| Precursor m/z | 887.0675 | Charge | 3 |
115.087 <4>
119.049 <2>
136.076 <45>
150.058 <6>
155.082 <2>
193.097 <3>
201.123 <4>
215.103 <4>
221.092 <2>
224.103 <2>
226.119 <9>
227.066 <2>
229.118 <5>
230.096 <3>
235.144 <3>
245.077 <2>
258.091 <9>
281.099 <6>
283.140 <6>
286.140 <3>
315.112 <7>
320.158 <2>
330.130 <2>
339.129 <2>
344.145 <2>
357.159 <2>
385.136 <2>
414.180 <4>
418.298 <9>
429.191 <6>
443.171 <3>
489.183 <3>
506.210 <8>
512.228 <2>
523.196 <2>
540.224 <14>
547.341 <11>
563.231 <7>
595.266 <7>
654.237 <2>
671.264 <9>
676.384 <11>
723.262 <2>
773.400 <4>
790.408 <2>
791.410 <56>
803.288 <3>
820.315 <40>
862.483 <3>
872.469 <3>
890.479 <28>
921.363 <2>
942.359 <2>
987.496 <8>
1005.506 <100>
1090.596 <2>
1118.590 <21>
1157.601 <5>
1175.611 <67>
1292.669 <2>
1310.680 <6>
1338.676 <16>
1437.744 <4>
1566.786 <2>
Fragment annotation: 150.058 y_1; 281.099 y_2; 506.210 y_4; 563.231 y_5; 723.262 y_6; 820.315 y_7; 921.363 y_8; 418.298 b_1; 547.341 b_2; 676.384 b_3; 791.410 b_4; 890.479 b_5; 1005.506 b_6; 1118.590 b_7; 1175.611 b_8; 1338.676 b_9; 1437.744 b_10; 1566.786 b_11; 489.183 y_4-NH3; 803.288 y_7-NH3; 773.400 b_4-H2O; 872.469 b_5-H2O; 987.496 b_6-H2O; 1157.601 b_8-H2O; 862.483 a_5; 1090.596 a_7; 1310.680 a_9; 155.082 GP internal; 193.097 GY-CO internal; 201.123 DL-CO internal; 215.103 DV internal; 221.092 GY internal; 226.119 PQ internal; 227.066 ED-H2O internal; 229.118 DL internal; 230.096 PC(cam)-CO internal; 245.077 ED internal; 258.091 PC(cam) internal; 283.140 GPQ internal; 286.140 DLG internal; 315.112 PC(cam)G internal; 320.158 GYV internal; 330.130 DVD internal; 344.145 EDV internal; 357.159 PQM internal; 414.180 GPQM internal; 443.171 C(cam)GPQ internal; 540.224 PC(cam)GPQ internal; 671.264 PC(cam)GPQM internal; 136.076 imm Y
Possible sequences:
1) (tmtpro)-LEEDVDLGYVEDGTPC(cam)GPQMM [secure]
Calculated mass: 2658.1824 Da; Cleavages seen: 18 of 20; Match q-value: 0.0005; Precursor neutral mass: 2658.181 Da

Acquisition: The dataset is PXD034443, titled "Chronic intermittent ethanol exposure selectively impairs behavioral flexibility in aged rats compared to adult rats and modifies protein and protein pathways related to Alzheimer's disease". The material is from Rattus norvegicus. The sample: material: hippocampus; time: aged (70 weeks old at start); tmt mix: ethanol gavage and water gavage rats; fraction: 5. Peptides were produced with trypsin as the protease. Spectra were acquired on Q Exactive HF.